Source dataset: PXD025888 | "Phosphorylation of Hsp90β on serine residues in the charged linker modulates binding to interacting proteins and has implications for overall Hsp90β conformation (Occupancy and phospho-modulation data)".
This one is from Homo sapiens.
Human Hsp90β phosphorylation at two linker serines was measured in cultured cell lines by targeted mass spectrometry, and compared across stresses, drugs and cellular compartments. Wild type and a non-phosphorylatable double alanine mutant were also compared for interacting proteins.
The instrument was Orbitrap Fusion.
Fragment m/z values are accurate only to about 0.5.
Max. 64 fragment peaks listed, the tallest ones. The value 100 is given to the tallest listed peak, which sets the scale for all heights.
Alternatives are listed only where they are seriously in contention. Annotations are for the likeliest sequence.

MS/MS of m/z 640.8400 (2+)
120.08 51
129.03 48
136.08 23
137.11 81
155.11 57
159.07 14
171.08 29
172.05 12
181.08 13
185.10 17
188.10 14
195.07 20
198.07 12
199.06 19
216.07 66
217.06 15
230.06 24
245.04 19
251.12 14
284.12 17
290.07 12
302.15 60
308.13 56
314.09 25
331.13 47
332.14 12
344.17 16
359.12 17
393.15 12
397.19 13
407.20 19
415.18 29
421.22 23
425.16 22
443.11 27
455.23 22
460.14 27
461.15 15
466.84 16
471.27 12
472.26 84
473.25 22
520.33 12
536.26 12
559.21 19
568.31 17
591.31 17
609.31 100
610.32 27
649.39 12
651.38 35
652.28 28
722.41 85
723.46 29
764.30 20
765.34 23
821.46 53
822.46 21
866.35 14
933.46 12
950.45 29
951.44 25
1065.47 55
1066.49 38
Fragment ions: {"155.11": "y1 +K(+8)", "302.15": "y2 +F", "415.18": "y3 +I", "472.26": "y4 +G", "609.31": "y5 +H", "722.41": "y6 +I", "821.46": "y7 +V", "950.45": "y8 +E", "1065.47": "y9 +D", "216.07": "b2 +TN", "331.13": "b3 +D", "460.14": "b4 +E", "559.21": "b5 +V", "866.35": "b8 +IHG", "137.11": "y1-18", "284.12": "y2-18", "397.19": "y3-18", "455.23": "y4-17", "933.46": "y8-17", "198.07": "b2-18", "199.06": "b2-17", "314.09": "b3-17", "443.11": "b4-17", "188.10": "a2", "120.08": "immonium F", "473.25": "y4 iso1", "610.32": "y5 iso1", "723.46": "y6 iso1", "822.46": "y7 iso1", "1066.49": "y9 iso1"}
Candidate: TNDEVIHGIFK(+8)
Confidence: 99%
Next best: none
Molecular formula: C51[13C]6H89N13[15N]2O18 | Calculated mass: 1279.6652 Da | Precursor mass error: +0.2 ppm | Share of listed intensity explained: 63% | Backbone bonds with an ion: 9 of 10 | Order not fixed by the main ion series: T1-N2